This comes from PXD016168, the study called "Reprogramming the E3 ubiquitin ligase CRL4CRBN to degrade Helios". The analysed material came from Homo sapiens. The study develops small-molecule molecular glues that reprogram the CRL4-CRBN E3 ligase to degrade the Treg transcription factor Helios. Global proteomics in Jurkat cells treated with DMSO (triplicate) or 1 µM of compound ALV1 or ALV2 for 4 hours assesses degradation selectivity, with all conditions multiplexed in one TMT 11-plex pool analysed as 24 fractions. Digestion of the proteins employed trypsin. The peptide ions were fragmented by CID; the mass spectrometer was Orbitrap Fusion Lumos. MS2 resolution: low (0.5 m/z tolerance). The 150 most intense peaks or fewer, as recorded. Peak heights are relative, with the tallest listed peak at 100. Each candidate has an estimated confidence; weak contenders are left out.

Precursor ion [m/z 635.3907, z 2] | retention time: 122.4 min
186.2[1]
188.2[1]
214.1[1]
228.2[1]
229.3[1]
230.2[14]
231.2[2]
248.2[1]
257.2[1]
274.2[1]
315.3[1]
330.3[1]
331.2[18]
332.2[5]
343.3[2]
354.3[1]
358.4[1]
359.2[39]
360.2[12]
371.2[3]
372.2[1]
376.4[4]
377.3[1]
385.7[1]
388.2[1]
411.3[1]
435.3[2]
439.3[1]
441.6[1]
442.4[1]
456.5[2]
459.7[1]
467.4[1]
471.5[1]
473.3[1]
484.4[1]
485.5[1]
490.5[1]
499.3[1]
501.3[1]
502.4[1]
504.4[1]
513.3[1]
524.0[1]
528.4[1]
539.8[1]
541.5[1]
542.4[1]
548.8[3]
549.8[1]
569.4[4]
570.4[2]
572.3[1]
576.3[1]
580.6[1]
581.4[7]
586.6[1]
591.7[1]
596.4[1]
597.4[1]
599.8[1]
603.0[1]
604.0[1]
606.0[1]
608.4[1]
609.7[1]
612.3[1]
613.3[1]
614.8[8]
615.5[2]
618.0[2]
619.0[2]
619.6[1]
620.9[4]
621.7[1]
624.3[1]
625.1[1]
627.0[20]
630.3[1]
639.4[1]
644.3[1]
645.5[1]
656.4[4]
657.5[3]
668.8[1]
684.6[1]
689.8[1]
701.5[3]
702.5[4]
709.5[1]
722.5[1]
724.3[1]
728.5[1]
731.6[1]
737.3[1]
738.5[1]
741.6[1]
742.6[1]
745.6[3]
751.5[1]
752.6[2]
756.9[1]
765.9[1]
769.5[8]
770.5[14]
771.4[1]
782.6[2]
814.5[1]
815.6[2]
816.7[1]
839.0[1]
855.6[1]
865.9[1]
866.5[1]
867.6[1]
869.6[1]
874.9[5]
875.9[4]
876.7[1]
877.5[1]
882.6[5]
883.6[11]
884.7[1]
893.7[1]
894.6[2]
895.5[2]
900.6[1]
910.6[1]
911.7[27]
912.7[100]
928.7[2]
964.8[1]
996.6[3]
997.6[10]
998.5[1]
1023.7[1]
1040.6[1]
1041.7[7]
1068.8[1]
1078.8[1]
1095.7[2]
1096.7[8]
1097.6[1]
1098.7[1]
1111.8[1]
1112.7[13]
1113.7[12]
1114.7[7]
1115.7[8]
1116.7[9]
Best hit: (tmt)-EPLSLINVR (0.99)
Modified residues: a TMT 6/10/11-plex tag on the N-terminus | Chemical formula: C54[13C]4H101N14[15N]O16 | Monoisotopic mass: 1268.7655 Da | Precursor mass error: +1.0 ppm | Explained intensity: 24% | Bonds covered: 6 of 8 | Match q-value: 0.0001 | Observed mass: 1268.767 Da | Order not shown by the fragments: P2-L3, V8-R9
Fragment matches:
701.5: y6
911.7: y8
359.2: b1
569.4: b3
656.4: b4
769.5: b5
882.6: b6
996.6: b7
371.2: y3-NH3
331.2: a1
360.2: b1 M+1